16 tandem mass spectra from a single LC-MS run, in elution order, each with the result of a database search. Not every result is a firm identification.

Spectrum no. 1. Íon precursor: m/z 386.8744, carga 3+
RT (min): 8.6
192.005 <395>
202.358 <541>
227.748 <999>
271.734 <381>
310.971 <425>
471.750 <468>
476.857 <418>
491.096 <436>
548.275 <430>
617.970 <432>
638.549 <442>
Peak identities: none
Suggested sequence: unidentified

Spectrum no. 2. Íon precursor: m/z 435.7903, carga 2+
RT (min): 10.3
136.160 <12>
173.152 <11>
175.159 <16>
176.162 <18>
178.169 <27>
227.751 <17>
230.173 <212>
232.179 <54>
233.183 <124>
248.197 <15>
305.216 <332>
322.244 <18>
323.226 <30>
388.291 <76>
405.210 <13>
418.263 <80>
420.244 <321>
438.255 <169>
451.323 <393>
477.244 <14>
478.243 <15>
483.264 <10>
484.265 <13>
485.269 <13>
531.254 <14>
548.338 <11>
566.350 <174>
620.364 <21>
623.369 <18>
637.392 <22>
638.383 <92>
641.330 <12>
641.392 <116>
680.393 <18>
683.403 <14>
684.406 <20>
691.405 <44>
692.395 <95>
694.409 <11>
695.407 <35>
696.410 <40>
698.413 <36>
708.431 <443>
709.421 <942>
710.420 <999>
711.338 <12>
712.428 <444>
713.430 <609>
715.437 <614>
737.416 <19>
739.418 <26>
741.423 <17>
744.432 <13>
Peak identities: none
Suggested sequence: none found

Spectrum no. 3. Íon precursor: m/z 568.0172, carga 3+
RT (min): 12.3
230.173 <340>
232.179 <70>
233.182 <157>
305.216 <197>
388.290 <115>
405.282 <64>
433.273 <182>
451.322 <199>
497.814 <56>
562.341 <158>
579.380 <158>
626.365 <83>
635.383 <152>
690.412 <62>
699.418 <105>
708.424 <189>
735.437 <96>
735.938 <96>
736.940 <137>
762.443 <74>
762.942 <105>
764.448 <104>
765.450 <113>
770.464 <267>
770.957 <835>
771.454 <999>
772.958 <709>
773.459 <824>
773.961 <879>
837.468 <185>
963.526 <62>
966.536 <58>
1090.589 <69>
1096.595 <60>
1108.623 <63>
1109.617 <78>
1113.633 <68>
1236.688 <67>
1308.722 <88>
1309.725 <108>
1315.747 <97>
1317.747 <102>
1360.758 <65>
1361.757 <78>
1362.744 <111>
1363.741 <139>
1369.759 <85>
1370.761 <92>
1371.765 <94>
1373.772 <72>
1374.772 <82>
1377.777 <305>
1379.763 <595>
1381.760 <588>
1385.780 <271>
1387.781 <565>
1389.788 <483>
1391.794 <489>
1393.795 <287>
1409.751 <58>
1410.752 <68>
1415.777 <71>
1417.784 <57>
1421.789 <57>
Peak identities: y(1) +K[TMTpro] at 451.322; y(2) +Q at 579.380; y(3) +E at 708.424; y(4) +G at 765.450; b(4)++ at 497.814; b(5)++ +E at 562.341; b(6)++ +Q at 626.365; y(3)-H2O at 690.412; tag ion at 305.216
Suggested sequence: [TMTpro]-AK[TMTpro]EGEQK[TMTpro]
Probability: 0.65

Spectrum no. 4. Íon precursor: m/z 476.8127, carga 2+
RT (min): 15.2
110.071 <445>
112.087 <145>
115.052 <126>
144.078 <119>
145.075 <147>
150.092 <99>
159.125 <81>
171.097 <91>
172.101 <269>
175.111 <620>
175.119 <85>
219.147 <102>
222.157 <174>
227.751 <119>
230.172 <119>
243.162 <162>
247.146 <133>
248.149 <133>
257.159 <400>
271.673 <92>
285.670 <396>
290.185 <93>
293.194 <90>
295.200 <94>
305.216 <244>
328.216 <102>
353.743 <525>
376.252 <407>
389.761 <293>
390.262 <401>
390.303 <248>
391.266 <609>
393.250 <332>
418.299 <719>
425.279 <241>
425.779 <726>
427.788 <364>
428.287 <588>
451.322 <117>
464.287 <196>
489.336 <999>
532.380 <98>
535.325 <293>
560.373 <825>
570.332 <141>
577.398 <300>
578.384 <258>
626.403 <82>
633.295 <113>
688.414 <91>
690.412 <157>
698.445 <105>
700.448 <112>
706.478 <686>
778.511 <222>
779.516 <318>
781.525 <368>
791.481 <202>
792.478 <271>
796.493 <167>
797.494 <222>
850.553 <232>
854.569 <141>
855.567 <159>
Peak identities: none
Suggested sequence: not identified

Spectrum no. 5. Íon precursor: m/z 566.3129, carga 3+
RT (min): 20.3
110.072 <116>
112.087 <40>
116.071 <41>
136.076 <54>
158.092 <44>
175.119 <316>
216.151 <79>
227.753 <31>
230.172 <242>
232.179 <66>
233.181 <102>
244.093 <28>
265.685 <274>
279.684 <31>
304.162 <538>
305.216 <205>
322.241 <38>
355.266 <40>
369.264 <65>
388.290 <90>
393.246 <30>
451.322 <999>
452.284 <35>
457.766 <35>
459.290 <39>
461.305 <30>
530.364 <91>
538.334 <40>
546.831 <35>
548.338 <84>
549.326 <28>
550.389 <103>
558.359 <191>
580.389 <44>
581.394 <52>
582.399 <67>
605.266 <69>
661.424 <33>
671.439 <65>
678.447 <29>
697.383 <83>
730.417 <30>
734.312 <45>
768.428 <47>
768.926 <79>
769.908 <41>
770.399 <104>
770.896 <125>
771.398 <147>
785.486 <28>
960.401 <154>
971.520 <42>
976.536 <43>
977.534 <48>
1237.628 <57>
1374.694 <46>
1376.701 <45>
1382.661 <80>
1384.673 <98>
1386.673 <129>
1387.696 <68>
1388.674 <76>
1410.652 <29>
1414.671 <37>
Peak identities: y(1) +R at 175.119; y(2) +E at 304.162; y(4) +WD at 605.266; y(5) +E at 734.312; y(7) +PE at 960.401; b(1)++ +[TMTpro]-K[TMTpro] at 369.264; b(4)++ +PEE at 546.831; b(6)++ +WD at 697.383; y(1)-NH3 at 158.092; R-NH3 immonium at 112.087; tag ion at 305.216
Suggested sequence: [TMTpro]-K[TMTpro]PEEWDER
Probability: 0.75

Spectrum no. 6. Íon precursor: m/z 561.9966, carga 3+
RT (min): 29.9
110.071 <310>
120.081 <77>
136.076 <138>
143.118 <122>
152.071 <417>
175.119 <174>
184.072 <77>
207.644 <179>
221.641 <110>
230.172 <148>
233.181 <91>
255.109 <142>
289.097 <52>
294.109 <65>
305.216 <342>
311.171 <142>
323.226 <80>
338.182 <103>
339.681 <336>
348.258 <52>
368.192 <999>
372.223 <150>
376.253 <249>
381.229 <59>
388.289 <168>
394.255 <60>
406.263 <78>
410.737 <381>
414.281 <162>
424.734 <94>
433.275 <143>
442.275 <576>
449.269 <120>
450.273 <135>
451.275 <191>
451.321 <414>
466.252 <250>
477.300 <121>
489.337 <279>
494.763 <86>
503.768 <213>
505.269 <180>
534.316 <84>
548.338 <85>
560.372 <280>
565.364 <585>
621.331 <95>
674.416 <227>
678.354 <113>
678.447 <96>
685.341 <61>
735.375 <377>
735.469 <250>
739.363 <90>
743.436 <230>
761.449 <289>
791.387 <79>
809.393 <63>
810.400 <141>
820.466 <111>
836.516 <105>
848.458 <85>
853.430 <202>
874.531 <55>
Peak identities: none
Suggested sequence: no peptide assigned

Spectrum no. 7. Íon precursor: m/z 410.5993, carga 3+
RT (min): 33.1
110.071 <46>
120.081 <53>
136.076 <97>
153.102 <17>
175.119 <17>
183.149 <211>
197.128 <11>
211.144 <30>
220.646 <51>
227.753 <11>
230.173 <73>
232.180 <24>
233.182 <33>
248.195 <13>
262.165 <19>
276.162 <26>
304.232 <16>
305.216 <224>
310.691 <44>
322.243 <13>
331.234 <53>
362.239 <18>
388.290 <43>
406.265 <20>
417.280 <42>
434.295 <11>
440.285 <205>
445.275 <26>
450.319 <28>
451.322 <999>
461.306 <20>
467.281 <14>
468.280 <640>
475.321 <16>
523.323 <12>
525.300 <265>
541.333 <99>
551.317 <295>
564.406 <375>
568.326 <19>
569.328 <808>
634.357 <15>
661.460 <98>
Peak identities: none
Suggested sequence: unknown

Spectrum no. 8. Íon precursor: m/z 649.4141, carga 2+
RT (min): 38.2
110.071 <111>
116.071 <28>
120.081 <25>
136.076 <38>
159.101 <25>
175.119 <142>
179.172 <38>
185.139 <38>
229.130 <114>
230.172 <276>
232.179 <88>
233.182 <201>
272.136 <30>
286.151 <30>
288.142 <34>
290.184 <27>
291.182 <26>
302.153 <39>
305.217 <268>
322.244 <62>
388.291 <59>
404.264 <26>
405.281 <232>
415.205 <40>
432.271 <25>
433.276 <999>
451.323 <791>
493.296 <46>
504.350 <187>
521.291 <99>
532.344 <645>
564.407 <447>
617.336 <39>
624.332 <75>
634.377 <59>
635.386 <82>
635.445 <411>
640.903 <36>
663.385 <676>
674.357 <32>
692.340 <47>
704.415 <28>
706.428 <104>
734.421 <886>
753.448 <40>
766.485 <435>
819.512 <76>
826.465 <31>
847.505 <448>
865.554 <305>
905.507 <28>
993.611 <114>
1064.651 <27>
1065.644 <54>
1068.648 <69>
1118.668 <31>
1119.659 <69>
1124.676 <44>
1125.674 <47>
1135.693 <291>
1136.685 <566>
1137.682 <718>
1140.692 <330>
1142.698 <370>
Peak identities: none
Suggested sequence: unassigned

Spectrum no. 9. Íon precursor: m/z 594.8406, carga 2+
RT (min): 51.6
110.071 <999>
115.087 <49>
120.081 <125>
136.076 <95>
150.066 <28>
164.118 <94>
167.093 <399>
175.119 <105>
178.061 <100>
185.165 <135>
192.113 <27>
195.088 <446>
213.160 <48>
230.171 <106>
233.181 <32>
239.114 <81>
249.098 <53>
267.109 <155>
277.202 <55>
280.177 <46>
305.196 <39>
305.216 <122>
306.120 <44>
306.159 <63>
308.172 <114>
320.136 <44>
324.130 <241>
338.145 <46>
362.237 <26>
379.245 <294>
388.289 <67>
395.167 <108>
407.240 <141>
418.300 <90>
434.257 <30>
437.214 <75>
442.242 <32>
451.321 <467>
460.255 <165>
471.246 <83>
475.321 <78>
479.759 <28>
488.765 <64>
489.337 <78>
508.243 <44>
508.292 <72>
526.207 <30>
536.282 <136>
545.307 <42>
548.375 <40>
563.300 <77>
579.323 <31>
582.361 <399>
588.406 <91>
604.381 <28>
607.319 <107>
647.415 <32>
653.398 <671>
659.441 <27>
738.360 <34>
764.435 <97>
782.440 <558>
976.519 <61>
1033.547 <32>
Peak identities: none
Suggested sequence: no reliable match

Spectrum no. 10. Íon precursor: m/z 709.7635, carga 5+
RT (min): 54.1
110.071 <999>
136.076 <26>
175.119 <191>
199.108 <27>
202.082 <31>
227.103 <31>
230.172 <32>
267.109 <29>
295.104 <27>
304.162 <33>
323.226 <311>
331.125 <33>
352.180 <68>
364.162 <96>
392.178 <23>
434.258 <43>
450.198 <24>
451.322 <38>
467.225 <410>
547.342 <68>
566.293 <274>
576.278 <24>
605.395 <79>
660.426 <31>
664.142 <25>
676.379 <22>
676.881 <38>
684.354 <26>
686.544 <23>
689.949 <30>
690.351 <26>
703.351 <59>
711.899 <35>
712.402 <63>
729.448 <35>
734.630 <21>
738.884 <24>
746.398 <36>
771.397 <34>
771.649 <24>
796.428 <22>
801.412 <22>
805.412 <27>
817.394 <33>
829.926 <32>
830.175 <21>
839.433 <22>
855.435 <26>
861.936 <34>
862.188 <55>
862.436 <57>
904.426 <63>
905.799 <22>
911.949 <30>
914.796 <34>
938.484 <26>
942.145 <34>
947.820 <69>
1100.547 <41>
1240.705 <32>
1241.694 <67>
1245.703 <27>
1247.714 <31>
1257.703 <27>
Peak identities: none
Suggested sequence: unknown

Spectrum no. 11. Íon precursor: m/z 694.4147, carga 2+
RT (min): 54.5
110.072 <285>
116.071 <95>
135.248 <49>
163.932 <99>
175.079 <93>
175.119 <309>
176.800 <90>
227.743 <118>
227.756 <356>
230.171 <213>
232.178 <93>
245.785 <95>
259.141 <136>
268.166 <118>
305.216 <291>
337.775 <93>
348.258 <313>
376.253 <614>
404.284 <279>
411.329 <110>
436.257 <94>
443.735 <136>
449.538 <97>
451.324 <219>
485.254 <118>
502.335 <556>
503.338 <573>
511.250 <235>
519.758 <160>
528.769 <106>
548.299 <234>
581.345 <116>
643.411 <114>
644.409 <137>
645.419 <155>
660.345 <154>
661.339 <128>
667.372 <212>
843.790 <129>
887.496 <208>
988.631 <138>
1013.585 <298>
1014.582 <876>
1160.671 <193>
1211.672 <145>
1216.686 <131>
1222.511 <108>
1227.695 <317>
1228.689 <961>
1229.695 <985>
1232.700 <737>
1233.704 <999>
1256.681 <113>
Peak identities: none
Suggested sequence: no reliable match

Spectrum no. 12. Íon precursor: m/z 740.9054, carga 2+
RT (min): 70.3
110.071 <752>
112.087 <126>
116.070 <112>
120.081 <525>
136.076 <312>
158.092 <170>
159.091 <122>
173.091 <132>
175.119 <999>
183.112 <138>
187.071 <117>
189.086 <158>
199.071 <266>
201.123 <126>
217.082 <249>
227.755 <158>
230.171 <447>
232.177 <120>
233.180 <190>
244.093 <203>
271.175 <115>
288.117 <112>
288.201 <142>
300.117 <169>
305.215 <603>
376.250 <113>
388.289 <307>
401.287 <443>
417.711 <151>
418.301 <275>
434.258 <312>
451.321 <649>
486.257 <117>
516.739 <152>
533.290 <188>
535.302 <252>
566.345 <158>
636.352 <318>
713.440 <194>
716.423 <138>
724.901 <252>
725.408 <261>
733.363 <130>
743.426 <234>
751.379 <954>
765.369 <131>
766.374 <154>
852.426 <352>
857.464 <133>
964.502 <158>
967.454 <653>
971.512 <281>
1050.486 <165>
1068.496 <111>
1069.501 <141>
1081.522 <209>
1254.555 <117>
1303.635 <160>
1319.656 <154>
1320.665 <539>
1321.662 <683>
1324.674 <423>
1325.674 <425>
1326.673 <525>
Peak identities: y(1) +R at 175.119; y(2) +I at 288.201; y(3) +L at 401.287; y(6) +LSD at 716.423; b(1) +[TMTpro]-A at 376.250; b(4) +EME at 765.369; y(1)-NH3 at 158.092; y(2)-NH3 at 271.175; R-NH3 immonium at 112.087; tag ion at 305.215
Suggested sequence: [TMTpro]-AEMELSDLIR
Probability: 0.75

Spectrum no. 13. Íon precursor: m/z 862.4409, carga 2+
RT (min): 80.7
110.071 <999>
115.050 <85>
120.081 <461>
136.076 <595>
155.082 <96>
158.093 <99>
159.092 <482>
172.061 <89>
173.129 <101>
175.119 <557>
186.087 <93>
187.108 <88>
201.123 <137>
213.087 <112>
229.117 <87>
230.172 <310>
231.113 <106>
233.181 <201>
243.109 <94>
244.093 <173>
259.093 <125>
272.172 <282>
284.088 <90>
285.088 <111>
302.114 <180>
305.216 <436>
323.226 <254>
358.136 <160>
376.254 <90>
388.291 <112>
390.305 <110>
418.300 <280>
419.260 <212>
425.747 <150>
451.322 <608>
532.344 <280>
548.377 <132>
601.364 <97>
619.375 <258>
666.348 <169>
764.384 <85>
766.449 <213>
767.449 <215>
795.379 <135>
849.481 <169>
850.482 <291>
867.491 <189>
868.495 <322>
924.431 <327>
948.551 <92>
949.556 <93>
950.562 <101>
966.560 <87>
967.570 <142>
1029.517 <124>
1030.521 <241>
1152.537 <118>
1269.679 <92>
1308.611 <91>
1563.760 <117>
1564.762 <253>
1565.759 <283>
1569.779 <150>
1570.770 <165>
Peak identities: none
Suggested sequence: none found

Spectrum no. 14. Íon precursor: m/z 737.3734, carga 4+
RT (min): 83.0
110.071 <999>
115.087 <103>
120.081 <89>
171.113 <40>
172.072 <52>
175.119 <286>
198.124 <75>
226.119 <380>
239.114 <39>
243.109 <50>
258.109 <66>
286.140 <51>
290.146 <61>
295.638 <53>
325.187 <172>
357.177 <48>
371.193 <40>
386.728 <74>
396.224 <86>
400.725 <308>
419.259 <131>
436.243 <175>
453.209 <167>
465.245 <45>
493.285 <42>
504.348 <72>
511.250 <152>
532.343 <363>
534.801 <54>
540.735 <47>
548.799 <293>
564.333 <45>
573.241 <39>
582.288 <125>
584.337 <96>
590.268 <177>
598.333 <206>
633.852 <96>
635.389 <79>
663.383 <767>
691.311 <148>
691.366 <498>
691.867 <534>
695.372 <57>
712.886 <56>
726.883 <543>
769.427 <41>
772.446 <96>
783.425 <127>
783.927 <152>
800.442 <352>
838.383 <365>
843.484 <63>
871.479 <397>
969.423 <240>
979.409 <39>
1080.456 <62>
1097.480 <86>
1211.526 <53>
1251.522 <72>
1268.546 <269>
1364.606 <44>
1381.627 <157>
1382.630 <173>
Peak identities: none
Suggested sequence: not identified

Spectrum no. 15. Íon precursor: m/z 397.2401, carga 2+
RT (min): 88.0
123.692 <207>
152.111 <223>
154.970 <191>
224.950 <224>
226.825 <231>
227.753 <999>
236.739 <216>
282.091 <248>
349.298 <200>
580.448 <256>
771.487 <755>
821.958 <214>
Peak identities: none
Suggested sequence: no confident match

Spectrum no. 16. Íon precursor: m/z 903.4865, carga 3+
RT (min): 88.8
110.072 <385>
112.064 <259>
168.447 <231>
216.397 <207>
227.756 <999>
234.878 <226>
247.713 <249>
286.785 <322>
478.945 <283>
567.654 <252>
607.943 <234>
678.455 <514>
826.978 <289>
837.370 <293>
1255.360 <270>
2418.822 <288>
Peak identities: none
Suggested sequence: unidentified

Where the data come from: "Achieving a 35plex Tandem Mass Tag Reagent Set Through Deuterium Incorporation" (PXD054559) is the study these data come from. The sample was taken from Homo sapiens. Sample conditions: material: cells. Digestion of the proteins employed trypsin. Precursors were fragmented using HCD.